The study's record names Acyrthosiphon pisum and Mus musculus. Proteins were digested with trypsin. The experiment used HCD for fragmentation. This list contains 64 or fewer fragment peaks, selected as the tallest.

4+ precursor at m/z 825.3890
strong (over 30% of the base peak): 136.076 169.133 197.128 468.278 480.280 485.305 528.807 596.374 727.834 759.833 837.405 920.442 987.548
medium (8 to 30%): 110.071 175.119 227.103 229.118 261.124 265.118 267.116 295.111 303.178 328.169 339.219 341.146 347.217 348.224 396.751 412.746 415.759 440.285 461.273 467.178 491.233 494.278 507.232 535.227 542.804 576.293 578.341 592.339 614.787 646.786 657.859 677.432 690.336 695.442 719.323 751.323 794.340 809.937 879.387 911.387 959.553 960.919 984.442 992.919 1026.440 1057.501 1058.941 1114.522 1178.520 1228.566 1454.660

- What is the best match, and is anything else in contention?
  YK(+304.21)VEYPVMYSTDPENGHM(+15.99)FNC(+57.02)IQR (0.99)

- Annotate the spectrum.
  110.07: imm H | 136.08: imm Y | 169.13: internal-PV-CO | 175.12: y1 | 197.13: internal-PV | 227.10: internal-PE | 229.12: internal-VE | 261.12: internal-YP | 267.12: internal-MY-CO | 295.11: internal-MY | 303.18: y2 | 328.17: internal-PVM | 339.22: b3-H2O^2 | 341.15: internal-PEN | 348.22: b3^2 | 412.75: b4^2 | 467.18: internal-YSTD | 491.23: internal-YPVM | 494.28: b5^2 | 535.23: internal-PENGH | 542.80: b6^2 | 576.29: y4 | 592.34: b7^2 | 596.37: b2 | 614.79: y10-CH4SO^2 | 646.79: y10^2 | 657.86: b8^2 | 677.43: b3-H2O | 690.34: y5 | 695.44: b3 | 727.83: y12-CH4SO^2 | 751.32: y12-NH3^2 | 759.83: y12^2 | 837.41: y6 | 879.39: y15-CH4SO^2 | 911.39: y15^2 | 920.44: y7-CH4SO | 959.55: a5 | 960.92: y16-CH4SO^2 | 984.44: y7 | 987.55: b5 | 992.92: y16^2 | 1057.50: y8-CH4SO | 1114.52: y9-CH4SO | 1178.52: y9 | 1228.57: y10-CH4SO | 1454.66: y12-CH4SO

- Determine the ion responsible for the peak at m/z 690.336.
  m/z 690.336 is assigned as y5, that is, the last 5 residues (NCIQR), charge 1+.